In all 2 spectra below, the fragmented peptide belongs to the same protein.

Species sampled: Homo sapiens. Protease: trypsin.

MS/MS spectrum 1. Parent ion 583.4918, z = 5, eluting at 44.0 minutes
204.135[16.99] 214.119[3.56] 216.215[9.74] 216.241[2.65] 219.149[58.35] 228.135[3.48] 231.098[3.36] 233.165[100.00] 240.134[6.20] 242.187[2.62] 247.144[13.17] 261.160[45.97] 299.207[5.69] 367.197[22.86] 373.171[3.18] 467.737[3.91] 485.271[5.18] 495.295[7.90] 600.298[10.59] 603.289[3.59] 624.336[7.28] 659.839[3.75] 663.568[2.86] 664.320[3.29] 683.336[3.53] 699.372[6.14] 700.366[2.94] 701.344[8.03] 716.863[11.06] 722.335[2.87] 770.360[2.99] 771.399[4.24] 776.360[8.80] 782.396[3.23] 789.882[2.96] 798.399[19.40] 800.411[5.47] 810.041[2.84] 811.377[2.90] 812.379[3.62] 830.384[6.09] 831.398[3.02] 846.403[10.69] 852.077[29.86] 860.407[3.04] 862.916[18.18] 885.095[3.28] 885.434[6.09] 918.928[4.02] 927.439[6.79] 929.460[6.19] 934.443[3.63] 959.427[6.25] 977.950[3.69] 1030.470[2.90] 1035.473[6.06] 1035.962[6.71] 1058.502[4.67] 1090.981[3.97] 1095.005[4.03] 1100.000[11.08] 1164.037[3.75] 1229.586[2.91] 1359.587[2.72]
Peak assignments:
y2	204.135
int. VGG	214.119
int. FV-CO	219.149
int. NL	228.135
int. TE	231.098
a2	233.165
int. IK	242.187
int. FV	247.144
b2	261.160
int. GIK	299.207
y3	367.197
int. KED	373.171
y7^2	467.737
y4	495.295
y5	624.336
b12^2	659.839
y11^2	716.863
y6	771.399
y18^3	776.360
b14-NH3^2	789.882
b15-NH3^2	846.403
y21^3	852.077
y13^2	862.916
y22^3	885.095
y22^3+i	885.434
y14-NH3^2	918.928
y14^2	927.439
y15^2	977.950
y16^2	1035.473
y17-H2O^2	1090.981
y17^2	1100.000
y18^2	1164.037
First choice: IFVGGIKEDTEEYNLRDYFEKYGK
How sure: secure

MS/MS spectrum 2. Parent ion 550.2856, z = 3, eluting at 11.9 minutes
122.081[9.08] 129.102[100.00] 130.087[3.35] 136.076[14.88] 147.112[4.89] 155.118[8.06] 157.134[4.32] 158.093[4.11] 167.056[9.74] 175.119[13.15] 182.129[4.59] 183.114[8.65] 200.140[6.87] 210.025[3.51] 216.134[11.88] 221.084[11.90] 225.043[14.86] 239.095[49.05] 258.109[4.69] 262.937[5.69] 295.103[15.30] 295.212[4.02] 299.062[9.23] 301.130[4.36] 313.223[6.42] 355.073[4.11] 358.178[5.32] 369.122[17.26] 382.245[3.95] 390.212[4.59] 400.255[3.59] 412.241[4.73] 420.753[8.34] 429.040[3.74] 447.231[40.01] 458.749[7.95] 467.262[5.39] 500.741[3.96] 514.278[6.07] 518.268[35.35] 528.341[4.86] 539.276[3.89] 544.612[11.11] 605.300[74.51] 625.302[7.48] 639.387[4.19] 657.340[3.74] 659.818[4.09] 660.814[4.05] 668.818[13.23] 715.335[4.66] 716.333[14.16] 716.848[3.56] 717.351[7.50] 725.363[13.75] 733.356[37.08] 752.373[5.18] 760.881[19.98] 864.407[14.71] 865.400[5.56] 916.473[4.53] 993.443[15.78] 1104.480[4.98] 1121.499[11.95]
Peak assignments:
y1-NH3	158.093
y1	175.119
b2-H2O	182.129
b2-NH3	183.114
b2	200.140
int. SK	216.134
int. QE	258.109
b3-H2O	295.212
b3	313.223
y7-H2O^2	358.178
b4-H2O	382.245
y3	390.212
b4	400.255
y4	447.231
b8^2	458.749
y5	518.268
precursor-NH3^3	544.612
y6	605.300
y11^2	625.302
b6-NH3	639.387
y12-H2O^2	659.818
y12^2	668.818
y7-NH3	716.333
y13-NH3^2	716.848
y13^2	725.363
y7	733.356
y14-NH3^2	752.373
y14^2	760.881
y8	864.407
y9	993.443
y10-NH3	1104.480
y10	1121.499
First choice: KALSKQEMQSAGSQR
How sure: secure

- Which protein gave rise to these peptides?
  Heterogeneous nuclear ribonucleoprotein A3 (HNRNPA3, P51991).

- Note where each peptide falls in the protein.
  IFVGGIKEDTEEYNLRDYFEKYGK (128-151), KALSKQEMQSAGSQR (200-214).

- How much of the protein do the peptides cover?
  39 of the 378 residues, or 10%.